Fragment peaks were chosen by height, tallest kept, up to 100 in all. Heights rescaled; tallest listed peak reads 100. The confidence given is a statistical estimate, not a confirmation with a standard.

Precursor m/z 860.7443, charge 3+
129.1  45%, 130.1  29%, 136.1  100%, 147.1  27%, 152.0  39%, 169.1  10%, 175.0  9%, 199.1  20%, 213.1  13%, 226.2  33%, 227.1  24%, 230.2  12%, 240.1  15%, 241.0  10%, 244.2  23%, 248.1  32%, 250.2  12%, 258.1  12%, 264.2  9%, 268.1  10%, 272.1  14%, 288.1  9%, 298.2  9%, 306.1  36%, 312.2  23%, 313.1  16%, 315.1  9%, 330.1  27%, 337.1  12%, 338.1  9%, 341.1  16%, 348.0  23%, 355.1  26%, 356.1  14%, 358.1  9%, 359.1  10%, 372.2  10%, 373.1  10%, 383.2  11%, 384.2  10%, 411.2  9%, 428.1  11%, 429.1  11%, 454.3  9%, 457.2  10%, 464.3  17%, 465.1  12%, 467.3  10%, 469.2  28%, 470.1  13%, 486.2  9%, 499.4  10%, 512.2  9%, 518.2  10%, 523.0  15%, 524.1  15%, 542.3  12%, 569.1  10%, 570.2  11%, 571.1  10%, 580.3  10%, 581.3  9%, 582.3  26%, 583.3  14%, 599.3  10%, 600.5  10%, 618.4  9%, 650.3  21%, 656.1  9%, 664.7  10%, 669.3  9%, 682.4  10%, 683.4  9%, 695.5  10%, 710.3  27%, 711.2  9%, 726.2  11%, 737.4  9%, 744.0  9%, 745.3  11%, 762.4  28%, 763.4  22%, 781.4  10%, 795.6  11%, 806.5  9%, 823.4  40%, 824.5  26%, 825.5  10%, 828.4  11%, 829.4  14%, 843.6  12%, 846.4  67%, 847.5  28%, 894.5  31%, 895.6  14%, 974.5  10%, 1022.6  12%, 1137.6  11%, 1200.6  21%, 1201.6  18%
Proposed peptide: KPY[Phospho]QLIAQDNEPEKPVADSETK - 0.99
Modified residues: phosphorylation on Y3
Elemental formula: C109H175N28O42P
Calculated mass: 2579.2156 Da
Error: -1.8 ppm
Matched intensity: 32%
Source protein: Excitatory amino acid transporter 1 (Slc1a3, P56564)
Residues: 521-542
Taxon: Mus musculus
Neutral mass: 2579.211 Da
Stretches of unproven order: K1-P2, Q4-L5, Q8-D9, N10-E11, P12-E13, P15-V16, A17-D18, S19-E20
Assignments: y1-H2O = 129.1, y1 = 147.1, b2 = 226.2, y2-H2O = 230.2, y2 = 248.1, y4 = 464.3, b3 = 469.2, y6 = 650.3, b5 = 710.3, b5 isotope = 711.2, b6 = 823.4, b6 isotope = 824.5, y8-H2O = 828.4, y8-NH3 = 829.4, y8 = 846.4, y8 isotope = 847.5, b7 = 894.5, b7 isotope = 895.6, y9 = 974.5, b9 = 1137.6, y11 = 1200.6, y11 isotope = 1201.6

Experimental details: Sample from Mus musculus. Measurements were performed with Orbitrap Fusion Lumos as the instrument. Fragment m/z values are accurate only to about 0.5.